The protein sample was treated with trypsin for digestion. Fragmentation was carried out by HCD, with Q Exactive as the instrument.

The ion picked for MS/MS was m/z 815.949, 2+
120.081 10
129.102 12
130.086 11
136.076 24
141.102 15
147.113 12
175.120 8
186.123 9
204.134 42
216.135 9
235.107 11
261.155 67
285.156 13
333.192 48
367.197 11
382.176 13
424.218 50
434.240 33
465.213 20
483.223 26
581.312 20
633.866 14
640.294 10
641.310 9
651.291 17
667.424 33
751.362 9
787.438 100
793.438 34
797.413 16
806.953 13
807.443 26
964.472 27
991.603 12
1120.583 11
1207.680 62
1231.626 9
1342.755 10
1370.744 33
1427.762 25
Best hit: unknown
Observed mass: 1629.883 Da